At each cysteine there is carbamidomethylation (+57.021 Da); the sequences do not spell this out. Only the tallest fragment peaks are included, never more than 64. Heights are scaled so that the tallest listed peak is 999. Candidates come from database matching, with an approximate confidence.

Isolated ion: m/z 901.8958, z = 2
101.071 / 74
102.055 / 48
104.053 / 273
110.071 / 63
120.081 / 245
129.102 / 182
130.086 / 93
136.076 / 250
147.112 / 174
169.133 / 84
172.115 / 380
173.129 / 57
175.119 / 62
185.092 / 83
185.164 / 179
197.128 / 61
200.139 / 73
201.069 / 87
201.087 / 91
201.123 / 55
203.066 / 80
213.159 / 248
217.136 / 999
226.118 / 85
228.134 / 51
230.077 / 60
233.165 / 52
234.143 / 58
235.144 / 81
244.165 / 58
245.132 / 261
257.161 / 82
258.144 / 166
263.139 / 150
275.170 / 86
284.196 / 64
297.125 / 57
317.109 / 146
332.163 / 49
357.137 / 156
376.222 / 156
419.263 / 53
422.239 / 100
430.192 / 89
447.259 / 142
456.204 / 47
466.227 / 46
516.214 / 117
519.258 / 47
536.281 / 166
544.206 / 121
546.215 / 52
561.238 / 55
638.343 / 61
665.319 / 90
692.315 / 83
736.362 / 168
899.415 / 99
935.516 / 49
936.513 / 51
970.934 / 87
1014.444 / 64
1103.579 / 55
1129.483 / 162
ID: MLSDNIDDYAENFQK (confidence 0.99)
PTMs: none | Precursor error: -3.2 ppm | Backbone bonds with an ion: 12 of 14 | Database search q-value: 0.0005
Labelled peaks: 101.071 -> Q immonium, 102.055 -> E immonium, 104.053 -> M immonium, 120.081 -> F immonium, 129.102 -> y1-H2O, 130.086 -> y1-NH3, 136.076 -> Y immonium, 147.112 -> y1, 173.129 -> int LS-CO, 200.139 -> int NI-CO, 201.087 -> int AE, 201.123 -> int LS, 203.066 -> int SD, 217.136 -> a2, 228.134 -> int NI, 230.077 -> int DN, 245.132 -> b2, 257.161 -> y2-H2O, 258.144 -> y2-NH3, 275.170 -> y2, 317.109 -> int SDN, 332.163 -> b3, 422.239 -> y3, 430.192 -> int LSDN, 519.258 -> y4-NH3, 536.281 -> y4, 544.206 -> b5-NH3, 561.238 -> b5, 665.319 -> y5, 736.362 -> y6, 899.415 -> y7, 1014.444 -> y8, 1129.483 -> y9

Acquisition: Proteins were subjected to digestion with trypsin. Data were collected with HCD fragmentation on Q Exactive.